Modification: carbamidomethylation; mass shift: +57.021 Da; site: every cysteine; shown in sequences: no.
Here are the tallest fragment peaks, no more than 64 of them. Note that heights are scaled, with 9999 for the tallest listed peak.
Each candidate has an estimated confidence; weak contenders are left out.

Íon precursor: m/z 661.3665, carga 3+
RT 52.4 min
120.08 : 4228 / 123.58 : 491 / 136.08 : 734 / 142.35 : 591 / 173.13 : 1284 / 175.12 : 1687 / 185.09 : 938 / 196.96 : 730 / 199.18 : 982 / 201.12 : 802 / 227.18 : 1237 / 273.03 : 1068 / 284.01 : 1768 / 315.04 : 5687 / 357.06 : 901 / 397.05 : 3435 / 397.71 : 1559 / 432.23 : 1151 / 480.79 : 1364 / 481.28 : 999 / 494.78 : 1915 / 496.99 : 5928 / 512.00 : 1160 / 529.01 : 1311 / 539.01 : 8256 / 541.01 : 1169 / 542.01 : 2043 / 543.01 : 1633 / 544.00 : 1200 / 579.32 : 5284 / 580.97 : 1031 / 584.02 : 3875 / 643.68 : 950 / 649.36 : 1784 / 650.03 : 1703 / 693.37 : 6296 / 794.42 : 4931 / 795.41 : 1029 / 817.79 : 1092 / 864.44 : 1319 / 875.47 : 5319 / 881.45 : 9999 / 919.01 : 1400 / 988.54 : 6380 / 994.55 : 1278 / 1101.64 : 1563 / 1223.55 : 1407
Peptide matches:
  FSNDGKLILISTNGSFIR (probable)
Precursor mass error: +7.3 ppm; Share of listed intensity explained: 50%; Source protein: WD repeat-containing protein 82 (WDR82, Q6UXN9); Protein positions: 202-219
What each peak is: 120.08 immonium F | 173.13 int IS-CO | 175.12 y1 | 199.18 int LI-CO | 201.12 int IS | 227.18 int LI | 397.71 y7^2+ | 432.23 y8-H2O^2+ | 494.78 b9^2+ | 579.32 y5 | 693.37 y6 | 794.42 y7 | 875.47 b8 | 881.45 y8 | 988.54 b9 | 994.55 y9 | 1101.64 b10

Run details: Sampled organism(s): Homo sapiens. Proteins were subjected to digestion with trypsin. Fragmentation mode: HCD.